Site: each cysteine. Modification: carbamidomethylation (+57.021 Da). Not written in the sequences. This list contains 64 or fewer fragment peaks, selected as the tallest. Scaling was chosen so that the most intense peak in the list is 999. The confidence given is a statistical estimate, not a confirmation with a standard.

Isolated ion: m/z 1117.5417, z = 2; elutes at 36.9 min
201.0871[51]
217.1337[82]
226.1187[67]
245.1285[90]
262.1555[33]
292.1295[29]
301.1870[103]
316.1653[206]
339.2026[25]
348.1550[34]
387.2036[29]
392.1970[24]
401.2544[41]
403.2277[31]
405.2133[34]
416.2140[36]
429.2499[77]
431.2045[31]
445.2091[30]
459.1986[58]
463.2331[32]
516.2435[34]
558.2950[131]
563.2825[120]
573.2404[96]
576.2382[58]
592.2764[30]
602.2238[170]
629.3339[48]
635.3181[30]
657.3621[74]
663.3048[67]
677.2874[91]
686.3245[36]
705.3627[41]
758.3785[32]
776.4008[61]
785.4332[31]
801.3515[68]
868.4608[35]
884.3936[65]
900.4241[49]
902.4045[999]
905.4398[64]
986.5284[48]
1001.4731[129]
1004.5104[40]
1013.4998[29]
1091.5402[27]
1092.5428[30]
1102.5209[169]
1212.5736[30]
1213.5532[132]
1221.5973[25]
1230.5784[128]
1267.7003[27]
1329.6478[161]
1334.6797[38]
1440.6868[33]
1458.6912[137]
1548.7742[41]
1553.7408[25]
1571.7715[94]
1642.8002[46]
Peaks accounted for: 301.1870 (y3); 416.2140 (y4); 677.2874 (y6); 902.4045 (y8); 1001.4731 (y9); 1102.5209 (y10); 1230.5784 (y11); 1329.6478 (y12); 1458.6912 (y13); 1571.7715 (y14); 1642.8002 (y15); 201.0871 (b2); 348.1550 (b3); 445.2091 (b4); 592.2764 (b5); 776.4008 (b7); 905.4398 (b8); 1004.5104 (b9); 884.3936 (y8-H2O); 1212.5736 (y11-H2O); 1213.5532 (y11-NH3); 1440.6868 (y13-H2O); 217.1337 (internal FP-CO); 226.1187 (internal PQ); 245.1285 (internal FP); 316.1653 (internal PFA); 392.1970 (internal FPF); 429.2499 (internal PFAL); 463.2331 (internal FPFA); 558.2950 (internal PFALE); 602.2238 (internal PQTCD); 657.3621 (internal PFALEV)
Best candidate: AEFPFALEVQTVPQTCDGPK (high, 99%)
Chemical formula: C100H152N24O32S | Precursor mass error: -1.6 ppm | Intensity explained: 73% | Backbone bonds with an ion: 14 of 19 | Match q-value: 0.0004 | Residues the ladder does not order: A1-E2, P13-Q14, T15-C16, G18-K20

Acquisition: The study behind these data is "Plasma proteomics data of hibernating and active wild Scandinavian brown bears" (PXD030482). Sample species: Ursus arctos arctos. Conditions of this sample: material: blood plasma (EDTA); extract: 50K MWCO filter permeate. For digestion, trypsin was used. Acquired on Q Exactive HF with HCD.